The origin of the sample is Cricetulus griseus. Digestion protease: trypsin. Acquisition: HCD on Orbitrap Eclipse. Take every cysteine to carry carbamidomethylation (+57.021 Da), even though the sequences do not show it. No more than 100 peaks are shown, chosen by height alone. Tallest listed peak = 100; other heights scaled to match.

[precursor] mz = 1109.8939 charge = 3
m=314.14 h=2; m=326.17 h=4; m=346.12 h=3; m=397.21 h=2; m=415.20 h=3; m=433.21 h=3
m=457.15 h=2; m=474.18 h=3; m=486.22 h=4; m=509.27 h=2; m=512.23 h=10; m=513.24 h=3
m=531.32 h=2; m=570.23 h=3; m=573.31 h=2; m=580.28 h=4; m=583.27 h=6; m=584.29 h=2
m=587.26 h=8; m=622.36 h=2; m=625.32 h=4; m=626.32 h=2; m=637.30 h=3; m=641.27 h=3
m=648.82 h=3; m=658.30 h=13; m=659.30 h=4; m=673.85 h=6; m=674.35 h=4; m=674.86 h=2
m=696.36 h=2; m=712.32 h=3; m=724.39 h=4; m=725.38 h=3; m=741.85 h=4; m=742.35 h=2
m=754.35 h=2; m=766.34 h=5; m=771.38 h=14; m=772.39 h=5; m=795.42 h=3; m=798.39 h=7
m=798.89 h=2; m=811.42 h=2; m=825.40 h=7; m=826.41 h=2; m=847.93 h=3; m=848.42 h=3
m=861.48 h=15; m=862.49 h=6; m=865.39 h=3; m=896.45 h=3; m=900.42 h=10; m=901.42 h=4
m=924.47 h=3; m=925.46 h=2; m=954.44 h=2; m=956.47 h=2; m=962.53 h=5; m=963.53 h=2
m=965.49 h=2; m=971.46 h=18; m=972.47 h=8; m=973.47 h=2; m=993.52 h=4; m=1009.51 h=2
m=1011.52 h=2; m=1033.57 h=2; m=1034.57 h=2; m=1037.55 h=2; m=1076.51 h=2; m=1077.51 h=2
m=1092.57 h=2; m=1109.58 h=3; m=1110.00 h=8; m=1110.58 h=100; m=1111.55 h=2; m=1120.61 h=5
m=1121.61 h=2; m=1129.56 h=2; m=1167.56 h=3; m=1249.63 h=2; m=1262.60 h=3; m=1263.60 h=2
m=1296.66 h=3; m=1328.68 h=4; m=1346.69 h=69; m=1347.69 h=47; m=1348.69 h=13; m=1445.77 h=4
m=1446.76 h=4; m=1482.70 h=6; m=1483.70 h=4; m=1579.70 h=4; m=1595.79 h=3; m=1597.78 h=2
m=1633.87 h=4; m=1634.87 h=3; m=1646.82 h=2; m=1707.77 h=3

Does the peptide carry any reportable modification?
No.

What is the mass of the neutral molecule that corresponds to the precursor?
Computed: 3326.660 Da. Method: (m/z − 1.00728) × 3.

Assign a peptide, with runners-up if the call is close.
CGQQLAIEAPVEADLVSTVPESATPAALGYAAK
Conf.: firm, 99%
Competing matches: none

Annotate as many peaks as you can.
1346.69 y(14) | 1347.69 y(14) iso1 | 971.46 b(9) | 861.48 y(9) | 771.38 b(7) | 1348.69 y(14) iso2 | 658.30 b(6) | 900.42 b(8) | 587.26 b(5) | 972.47 b(9) iso1 | 673.85 y(14)^2 | 1482.70 b(14) | 862.49 y(9) iso1 | 583.27 PESATP internal | 962.53 y(10) | 1120.61 y(12) | 772.39 b(7) iso1 | 659.30 b(6) iso1 | 901.42 b(8) iso1 | 1445.77 y(15) | 674.35 y(14)^2 iso1 | 625.32 y(13)^2 | 1328.68 y(14)-H2O | 1446.76 y(15) iso1 | 1633.87 y(17) | 326.17 PVE internal | 1483.70 b(14) iso1 | 474.18 b(4) | 641.27 b(6)-NH3 | 346.12 b(3) | 1634.87 y(17) iso1 | 570.23 b(5)-NH3 | 1595.79 b(15) | 1167.56 b(11) | 509.27 y(5) | 314.14 PES internal | 1034.57 y(11) iso1 | 954.44 b(9)-NH3 | 1033.57 y(11) | 397.21 EAPV internal | 1037.55 y(31)^3 | 1249.63 y(13) | 754.35 b(7)-NH3 | 1121.61 y(12) iso1 | 622.36 y(6) | 457.15 b(4)-NH3 | 963.53 y(10) iso1 | 573.31 PAALGY internal | 973.47 b(9) iso2 | 674.86 y(14)^2 iso2